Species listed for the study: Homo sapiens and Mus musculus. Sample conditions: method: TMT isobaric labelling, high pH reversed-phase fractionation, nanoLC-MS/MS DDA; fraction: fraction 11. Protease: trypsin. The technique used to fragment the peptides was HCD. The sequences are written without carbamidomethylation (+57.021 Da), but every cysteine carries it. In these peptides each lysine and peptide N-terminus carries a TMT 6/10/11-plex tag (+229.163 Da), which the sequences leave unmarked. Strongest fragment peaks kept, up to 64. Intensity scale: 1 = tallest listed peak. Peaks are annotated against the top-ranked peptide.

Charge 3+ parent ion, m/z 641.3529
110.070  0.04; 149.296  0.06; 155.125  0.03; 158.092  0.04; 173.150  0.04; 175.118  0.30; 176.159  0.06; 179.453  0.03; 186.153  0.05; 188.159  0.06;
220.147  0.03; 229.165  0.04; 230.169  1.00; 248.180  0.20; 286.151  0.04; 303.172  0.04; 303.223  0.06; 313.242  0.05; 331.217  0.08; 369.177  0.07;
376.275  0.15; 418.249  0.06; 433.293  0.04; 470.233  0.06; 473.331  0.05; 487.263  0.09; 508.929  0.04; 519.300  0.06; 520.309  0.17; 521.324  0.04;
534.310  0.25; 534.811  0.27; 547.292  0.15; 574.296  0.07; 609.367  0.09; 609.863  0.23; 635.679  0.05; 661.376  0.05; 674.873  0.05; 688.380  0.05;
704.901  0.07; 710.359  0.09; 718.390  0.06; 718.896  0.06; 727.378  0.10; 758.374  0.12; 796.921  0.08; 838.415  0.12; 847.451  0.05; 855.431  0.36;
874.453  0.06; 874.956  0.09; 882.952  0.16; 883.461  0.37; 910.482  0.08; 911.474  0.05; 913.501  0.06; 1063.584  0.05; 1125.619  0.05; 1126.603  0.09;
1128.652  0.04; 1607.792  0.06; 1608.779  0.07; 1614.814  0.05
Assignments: 175.118 -> y1 +R | 303.172 -> y2 +Q | 487.263 -> y4 +PS | 574.296 -> y5 +S | 758.374 -> y7 +PS | 855.431 -> y8 +P | 688.380 -> y10^2+ +YK | 331.217 -> b1 +T | 418.249 -> b2 +S | 547.292 -> b3 +E | 710.359 -> b4 +Y | 534.310 -> b5^2+ +K | 674.873 -> b8^2+ +PPS | 718.390 -> b9^2+ +S | 874.453 -> b12^2+ +PSQ | 158.092 -> y1-NH3 | 286.151 -> y2-NH3 | 470.233 -> y4-NH3 | 838.415 -> y8-NH3 | 303.223 -> a1 | 519.300 -> a3 | 635.679 -> prec-NH3^3+ | 369.177 -> int(PPSS) | 230.169 -> intact tag | 534.811 -> b5^2+ M+1 | 718.896 -> b9^2+ M+1 | 874.956 -> b12^2+ M+1
Possible identities:
1) TSEYKPPSSPSQR (prob. 0.99)
Modifications: only the fixed ones | Chemical formula: C78[13C]8H138N20[15N]2O27 | Precursor error: +3.0 ppm | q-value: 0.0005 | Precursor neutral mass: 1921.037 Da | Order not fixed by the main ion series: P7-S8, P10-S11